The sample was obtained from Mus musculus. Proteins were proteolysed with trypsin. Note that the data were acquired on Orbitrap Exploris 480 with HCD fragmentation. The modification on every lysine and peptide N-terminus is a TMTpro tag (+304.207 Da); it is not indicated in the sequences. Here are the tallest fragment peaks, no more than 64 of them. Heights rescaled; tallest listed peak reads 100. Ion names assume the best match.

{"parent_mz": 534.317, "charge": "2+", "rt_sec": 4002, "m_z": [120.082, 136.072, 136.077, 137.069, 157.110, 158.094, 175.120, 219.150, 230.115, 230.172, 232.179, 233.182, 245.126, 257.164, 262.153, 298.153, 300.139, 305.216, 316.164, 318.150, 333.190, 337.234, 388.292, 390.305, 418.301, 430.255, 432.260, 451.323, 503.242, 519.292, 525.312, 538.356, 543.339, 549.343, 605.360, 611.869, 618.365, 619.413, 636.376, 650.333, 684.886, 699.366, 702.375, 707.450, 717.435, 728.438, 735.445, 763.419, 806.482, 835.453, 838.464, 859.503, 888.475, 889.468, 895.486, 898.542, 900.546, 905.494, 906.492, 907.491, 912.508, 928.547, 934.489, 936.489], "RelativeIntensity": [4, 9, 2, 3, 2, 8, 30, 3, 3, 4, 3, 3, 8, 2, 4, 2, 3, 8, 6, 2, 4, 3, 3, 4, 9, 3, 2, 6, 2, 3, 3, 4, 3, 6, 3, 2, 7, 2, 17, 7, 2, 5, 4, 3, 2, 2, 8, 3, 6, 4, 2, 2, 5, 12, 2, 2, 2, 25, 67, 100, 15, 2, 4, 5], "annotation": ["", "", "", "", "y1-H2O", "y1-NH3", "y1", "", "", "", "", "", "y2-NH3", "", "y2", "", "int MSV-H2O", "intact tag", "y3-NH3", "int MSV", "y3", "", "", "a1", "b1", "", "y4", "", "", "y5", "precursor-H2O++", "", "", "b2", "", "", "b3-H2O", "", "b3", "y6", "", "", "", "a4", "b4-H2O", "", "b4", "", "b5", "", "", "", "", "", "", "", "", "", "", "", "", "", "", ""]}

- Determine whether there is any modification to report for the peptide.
  None.

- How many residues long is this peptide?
  7 residues in total.

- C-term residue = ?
  R (arginine).

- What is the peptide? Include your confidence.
  IMSVASR
Estimated probability: 99%

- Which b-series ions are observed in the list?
  b1, b2, b3, b4 and b5.

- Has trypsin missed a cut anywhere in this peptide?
  Missed sites: 0.

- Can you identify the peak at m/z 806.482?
  m/z 806.482, ion b5, the first 5 residues (IMSVA), charge 1+.

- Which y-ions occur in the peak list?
  y1, y2, y3, y4, y5 and y6.